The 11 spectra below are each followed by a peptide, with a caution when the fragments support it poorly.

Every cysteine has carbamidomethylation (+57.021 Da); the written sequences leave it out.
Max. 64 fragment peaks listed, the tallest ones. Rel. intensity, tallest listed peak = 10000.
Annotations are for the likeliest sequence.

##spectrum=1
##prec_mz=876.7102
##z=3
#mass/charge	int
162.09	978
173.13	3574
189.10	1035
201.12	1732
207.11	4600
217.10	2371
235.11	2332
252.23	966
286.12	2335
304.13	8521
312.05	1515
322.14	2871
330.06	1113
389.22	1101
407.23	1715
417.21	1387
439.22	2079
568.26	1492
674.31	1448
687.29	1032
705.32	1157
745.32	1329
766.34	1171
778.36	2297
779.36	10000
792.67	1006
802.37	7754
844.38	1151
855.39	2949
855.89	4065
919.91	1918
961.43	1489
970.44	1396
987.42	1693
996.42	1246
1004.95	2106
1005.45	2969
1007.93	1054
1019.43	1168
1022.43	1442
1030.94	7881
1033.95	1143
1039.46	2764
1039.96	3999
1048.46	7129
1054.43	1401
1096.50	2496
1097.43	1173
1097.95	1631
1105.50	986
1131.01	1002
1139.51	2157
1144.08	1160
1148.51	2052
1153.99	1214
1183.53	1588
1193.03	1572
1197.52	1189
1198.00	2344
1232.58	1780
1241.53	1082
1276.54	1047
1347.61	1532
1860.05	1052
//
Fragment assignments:
ion	m/z
SL-CO internal	173.13
SL internal	201.12
a2+	207.11
b2-H2O+	217.10
b2+	235.11
b3-H2O+	304.13
b3+	322.14
b4-H2O+	417.21
y3+	439.22
y4+	568.26
y11++	674.31
y5+	705.32
y6+	802.37
y14++	855.39
y14++ isotope	855.89
y15++	919.91
y16-H2O++	961.43
y16++	970.44
y17-H3PO4++	1004.95
y17-H3PO4++ isotope	1005.45
b18++	1030.94
y18-H3PO4++	1048.46
y20-H3PO4++	1148.51
y19++	1153.99
b11-H3PO4+	1183.53
y10+	1232.58
y11+	1347.61
Peptide call: FSSLSS[Phospho]TESQFDSSKQPHEYEK
Confidence in the match: toss-up
Other candidates: FSSLSST[Phospho]ESQFDSSKQPHEYEK - long shot
Too few site-determining ions to place the modification firmly.

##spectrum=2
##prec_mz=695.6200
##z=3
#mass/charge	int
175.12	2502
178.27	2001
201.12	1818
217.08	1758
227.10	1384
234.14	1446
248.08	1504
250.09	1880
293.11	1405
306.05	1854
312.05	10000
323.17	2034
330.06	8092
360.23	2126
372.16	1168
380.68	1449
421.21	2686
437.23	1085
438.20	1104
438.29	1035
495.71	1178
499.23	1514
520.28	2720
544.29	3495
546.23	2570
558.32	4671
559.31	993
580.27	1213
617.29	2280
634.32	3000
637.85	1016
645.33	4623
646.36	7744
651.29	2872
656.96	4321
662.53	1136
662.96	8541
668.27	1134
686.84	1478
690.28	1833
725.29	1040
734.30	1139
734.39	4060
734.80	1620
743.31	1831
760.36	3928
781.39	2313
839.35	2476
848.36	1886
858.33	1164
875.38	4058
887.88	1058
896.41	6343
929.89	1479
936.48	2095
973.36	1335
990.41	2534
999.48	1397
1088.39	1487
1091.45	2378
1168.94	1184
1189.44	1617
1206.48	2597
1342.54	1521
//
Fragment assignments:
ion	m/z
y1+	175.12
DT internal	217.08
YE internal	293.11
y6-H3PO4++	323.17
y3+	360.23
y6++	372.16
y7-H3PO4++	380.68
b3+	421.21
y9-H3PO4++	495.71
b8++	499.23
b4+	520.28
y5-H3PO4+	544.29
y10-H3PO4++	546.23
b5-NH3+	617.29
b5+	634.32
y6-H3PO4+	645.33
p-H3PO4+++	662.96
y6-H2O+	725.29
y13-H3PO4++	734.30
y13-H3PO4++ isotope	734.80
y6+	743.31
y7-H3PO4+	760.36
b6+	781.39
y15-H3PO4++	848.36
y7+	858.33
y8-H3PO4+	875.38
b7+	896.41
y16-H3PO4++	929.89
y8+	973.36
y9-H3PO4+	990.41
y9+	1088.39
y10-H3PO4+	1091.45
y10+	1189.44
y11-H3PO4+	1206.48
b11+	1342.54
Peptide call: KYEVNFDTDDDTDS[Phospho]GKR
Confidence in the match: very likely
Other candidates: KYEVNFDTDDDT[Phospho]DSGKR - long shot
Too few site-determining ions to place the modification firmly.
Molecular formula: C83H126N23O38P
Monoisotopic mass: 2083.8372 Da
Order not shown by the fragments: K1-E3, T12-S14, G15-K16

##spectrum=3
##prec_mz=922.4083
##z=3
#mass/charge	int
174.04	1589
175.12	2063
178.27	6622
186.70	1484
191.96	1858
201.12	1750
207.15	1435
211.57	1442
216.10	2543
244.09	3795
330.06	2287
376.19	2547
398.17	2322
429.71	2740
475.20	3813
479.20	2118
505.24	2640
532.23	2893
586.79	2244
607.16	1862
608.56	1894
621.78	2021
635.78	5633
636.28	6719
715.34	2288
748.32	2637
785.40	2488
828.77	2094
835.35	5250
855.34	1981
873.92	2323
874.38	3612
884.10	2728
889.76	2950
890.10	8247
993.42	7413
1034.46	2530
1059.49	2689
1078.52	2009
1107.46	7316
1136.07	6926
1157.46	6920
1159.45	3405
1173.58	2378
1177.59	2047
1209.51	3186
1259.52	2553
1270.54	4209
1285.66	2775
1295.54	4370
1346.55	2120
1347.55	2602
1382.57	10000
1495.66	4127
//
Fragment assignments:
ion	m/z
y1+	175.12
LS internal	201.12
TN internal	216.10
NE internal	244.09
y3+	376.19
b8-H3PO4++	429.71
y4+	505.24
b11-H3PO4++	586.79
b11++	635.78
b11++ isotope	636.28
y6+	748.32
y7+	835.35
b7+	855.34
y9+	993.42
b10-H3PO4+	1059.49
y10+	1107.46
b10+	1157.46
b11+	1270.54
b12-H3PO4+	1285.66
y12+	1295.54
y13+	1382.57
y14+	1495.66
Peptide call: RALS[Phospho]TDMTSNILSSTNASSNEENSR
Confidence in the match: toss-up
Other candidates: RALST[Phospho]DMTSNILSSTNASSNEENSR - long shot
Too few site-determining ions to place the modification firmly.

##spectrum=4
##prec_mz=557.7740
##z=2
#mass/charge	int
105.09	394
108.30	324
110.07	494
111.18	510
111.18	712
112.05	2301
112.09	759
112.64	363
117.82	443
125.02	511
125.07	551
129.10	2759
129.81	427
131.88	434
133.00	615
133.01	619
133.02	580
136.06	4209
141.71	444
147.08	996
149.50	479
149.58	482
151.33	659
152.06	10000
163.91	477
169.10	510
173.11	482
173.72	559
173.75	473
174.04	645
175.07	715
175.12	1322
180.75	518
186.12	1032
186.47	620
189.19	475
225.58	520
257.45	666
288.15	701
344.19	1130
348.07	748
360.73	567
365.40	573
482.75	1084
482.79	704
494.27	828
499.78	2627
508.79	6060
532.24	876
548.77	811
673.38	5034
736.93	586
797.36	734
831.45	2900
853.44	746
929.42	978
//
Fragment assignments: none made
Peptide call: no confident match

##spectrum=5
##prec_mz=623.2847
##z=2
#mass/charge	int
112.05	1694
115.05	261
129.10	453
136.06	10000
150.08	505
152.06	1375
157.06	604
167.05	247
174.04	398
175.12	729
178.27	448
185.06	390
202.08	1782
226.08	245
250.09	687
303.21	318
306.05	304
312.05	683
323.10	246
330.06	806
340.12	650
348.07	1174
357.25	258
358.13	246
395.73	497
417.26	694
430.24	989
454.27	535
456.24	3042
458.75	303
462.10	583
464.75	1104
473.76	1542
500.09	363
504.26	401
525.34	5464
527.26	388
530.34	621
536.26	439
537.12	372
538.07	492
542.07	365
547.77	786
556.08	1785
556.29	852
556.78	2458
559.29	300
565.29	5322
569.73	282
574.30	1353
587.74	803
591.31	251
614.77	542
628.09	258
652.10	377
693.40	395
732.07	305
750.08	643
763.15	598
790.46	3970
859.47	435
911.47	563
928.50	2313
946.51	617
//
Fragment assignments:
ion	m/z
y1+	175.12
b2-NH3+	185.06
b2+	202.08
y2+	303.21
b4-H3PO4+	358.13
y6++	395.73
y3+	417.26
y7-H3PO4++	430.24
y8-H3PO4++	473.76
y4+	530.34
p-H3PO4++	574.30
p-NH3++	614.77
y5+	693.40
y6+	790.46
y7-H3PO4+	859.47
y8-H3PO4+	946.51
Peptide call: SNSS[Phospho]PYLNKR
Confidence in the match: near certain
Other candidates: none in contention
Molecular formula: C49H81N16O20P
Monoisotopic mass: 1244.5551 Da
Order not shown by the fragments: S1-N2, S3-S4

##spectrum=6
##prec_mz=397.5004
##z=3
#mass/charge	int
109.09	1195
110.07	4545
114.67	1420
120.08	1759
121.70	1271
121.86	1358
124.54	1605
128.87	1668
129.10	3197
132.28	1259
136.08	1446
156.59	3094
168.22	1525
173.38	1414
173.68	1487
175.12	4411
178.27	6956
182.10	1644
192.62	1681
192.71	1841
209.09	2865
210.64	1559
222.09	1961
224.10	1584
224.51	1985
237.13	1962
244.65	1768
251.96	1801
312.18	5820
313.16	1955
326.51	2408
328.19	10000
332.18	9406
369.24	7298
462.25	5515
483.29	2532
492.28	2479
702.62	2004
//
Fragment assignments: none made
Peptide call: unidentified

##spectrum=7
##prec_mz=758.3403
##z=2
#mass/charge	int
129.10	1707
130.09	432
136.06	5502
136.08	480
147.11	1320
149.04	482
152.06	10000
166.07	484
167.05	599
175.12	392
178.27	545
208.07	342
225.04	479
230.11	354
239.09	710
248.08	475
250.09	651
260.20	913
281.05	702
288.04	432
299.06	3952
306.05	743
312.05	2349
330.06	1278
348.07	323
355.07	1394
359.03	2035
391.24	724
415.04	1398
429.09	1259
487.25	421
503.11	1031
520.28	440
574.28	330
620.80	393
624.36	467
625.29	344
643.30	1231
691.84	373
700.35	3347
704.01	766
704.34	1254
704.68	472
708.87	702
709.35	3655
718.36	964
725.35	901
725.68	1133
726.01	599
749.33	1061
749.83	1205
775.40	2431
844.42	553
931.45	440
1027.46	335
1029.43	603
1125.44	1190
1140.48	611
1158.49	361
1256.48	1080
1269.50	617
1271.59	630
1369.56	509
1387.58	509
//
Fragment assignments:
ion	m/z
y1-H2O+	129.10
y1-NH3+	130.09
y1+	147.11
y2+	260.20
y3+	391.24
b4+	487.25
y4+	520.28
b5+	574.28
b6-H3PO4+	643.30
p-H3PO4++	709.35
p-H2O++	749.33
p-H2O++ isotope	749.83
y7+	775.40
y8-H3PO4+	844.42
y9-H3PO4+	931.45
b10-H3PO4+	1027.46
y9+	1029.43
b10+	1125.44
b11+	1256.48
y11-NH3+	1269.50
b12-H3PO4+	1271.59
b12+	1369.56
y12+	1387.58
Peptide call: KTQESS[Phospho]PSAEMIK
Confidence in the match: near certain
Other candidates: none in contention
Molecular formula: C59H103N16O26PS
Monoisotopic mass: 1514.6688 Da
Order not shown by the fragments: T2-E4, P7-A9

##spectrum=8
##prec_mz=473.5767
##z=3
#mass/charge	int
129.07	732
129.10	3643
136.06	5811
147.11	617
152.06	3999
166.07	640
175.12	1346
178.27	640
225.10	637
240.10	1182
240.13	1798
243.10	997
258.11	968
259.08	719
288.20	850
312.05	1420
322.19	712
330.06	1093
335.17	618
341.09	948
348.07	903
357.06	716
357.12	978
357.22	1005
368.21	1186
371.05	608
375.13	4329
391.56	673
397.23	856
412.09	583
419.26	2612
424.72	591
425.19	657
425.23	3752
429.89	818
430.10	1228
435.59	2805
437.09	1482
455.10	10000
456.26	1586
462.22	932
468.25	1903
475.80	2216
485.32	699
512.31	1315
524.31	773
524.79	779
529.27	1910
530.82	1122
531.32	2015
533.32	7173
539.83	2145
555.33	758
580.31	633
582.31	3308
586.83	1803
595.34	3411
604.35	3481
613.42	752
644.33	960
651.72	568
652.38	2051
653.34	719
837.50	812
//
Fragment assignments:
ion	m/z
y1+	175.12
b2+	243.10
y2+	288.20
y3-H3PO4+	357.22
y7-H3PO4++	419.26
y7++	468.25
y8-H3PO4++	475.80
y4-H3PO4+	485.32
y8++	524.79
y9-H3PO4++	539.83
y9-NH3++	580.31
y10-H3PO4++	604.35
y5-H3PO4+	613.42
y10-H2O++	644.33
y10++	653.34
y7-H3PO4+	837.50
Peptide call: [Acetyl]-AEQISHKKS[Phospho]LR
Confidence in the match: very likely
Other candidates: none in contention
Molecular formula: C57H100N19O21P
Monoisotopic mass: 1417.7079 Da
Order not shown by the fragments: S5-S9

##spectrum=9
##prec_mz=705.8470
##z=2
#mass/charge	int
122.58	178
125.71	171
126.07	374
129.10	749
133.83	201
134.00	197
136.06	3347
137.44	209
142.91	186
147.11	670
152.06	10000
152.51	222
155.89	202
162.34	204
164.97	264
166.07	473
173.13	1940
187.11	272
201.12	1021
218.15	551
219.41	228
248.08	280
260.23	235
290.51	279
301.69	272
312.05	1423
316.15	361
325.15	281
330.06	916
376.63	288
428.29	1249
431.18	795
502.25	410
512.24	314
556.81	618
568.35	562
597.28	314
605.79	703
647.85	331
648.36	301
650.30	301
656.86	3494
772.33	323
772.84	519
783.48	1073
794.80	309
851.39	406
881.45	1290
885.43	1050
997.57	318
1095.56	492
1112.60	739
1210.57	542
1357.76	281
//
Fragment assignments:
ion	m/z
y1-H2O+	129.10
y1+	147.11
a2+	173.13
VS internal	187.11
b2+	201.12
y2+	218.15
b3+	316.15
y6-NH3++	325.15
y4+	428.29
b4+	431.18
b5-H2O+	512.24
y11-H3PO4++	556.81
y6-H3PO4+	568.35
y11++	605.79
p-H3PO4++	656.86
y8-H3PO4+	783.48
y8+	881.45
b9-H3PO4+	885.43
y10-H3PO4+	997.57
y11-H3PO4+	1112.60
y11+	1210.57
Peptide call: SIDDVSKAS[Phospho]PLAK
Confidence in the match: near certain
Other candidates: none in contention
Molecular formula: C57H100N15O24P
Monoisotopic mass: 1409.6803 Da
Order not shown by the fragments: S1-I2, S6-S9, P10-L11

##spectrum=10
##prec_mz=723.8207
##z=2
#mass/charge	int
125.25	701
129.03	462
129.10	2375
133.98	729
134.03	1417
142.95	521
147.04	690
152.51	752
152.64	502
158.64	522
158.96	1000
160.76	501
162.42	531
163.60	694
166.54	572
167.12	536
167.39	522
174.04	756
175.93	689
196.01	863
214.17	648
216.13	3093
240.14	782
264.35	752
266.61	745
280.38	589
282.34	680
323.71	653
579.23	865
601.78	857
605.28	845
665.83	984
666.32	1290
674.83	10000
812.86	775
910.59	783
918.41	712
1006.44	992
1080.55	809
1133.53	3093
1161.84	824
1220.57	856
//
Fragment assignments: none made
Peptide call: no reliable match

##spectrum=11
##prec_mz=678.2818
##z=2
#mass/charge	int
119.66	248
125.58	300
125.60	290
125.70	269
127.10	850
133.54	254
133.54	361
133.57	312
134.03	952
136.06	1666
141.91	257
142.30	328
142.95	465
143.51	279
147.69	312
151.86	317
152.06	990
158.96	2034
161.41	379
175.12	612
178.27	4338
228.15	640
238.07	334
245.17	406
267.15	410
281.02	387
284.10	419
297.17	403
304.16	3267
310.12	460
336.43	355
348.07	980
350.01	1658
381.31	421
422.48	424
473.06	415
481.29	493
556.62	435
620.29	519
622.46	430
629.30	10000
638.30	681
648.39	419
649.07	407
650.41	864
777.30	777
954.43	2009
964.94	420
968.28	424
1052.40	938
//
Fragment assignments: none made
Peptide call: no peptide assigned

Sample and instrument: Species listed for the study: Saccharomyces cerevisiae and Homo sapiens. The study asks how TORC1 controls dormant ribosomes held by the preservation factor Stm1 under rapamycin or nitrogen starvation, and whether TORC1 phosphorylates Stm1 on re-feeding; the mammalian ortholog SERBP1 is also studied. MS used: Orbitrap Fusion Lumos.